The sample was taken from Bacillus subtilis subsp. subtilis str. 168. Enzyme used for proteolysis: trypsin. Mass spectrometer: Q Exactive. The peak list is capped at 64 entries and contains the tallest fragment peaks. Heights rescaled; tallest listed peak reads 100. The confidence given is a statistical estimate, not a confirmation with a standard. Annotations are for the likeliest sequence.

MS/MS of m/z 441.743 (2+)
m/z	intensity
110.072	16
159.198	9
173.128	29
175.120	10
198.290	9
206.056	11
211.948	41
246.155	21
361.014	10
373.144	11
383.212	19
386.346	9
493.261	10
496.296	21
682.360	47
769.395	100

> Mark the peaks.
| m/z | ion |
|---|---|
| 175.120 | y1 +R |
| 246.155 | y2 +A |
| 383.212 | y3 +H |
| 496.296 | y4 +I |
| 682.360 | y6 +GE |
| 769.395 | y7 +S |
| 173.128 | a2 |
| 110.072 | imm(H) |

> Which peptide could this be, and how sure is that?
ISGEIHAR (0.99)

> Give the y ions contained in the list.
y1, y2, y3, y4, y6 and y7.

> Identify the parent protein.
Ribose import ATP-binding protein RbsA (rbsA, P36947), residues 471 to 478.

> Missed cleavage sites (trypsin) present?
No.

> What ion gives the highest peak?
Assignment for m/z 769.395: y7, i.e. the last 7 residues (SGEIHAR), charge 1+.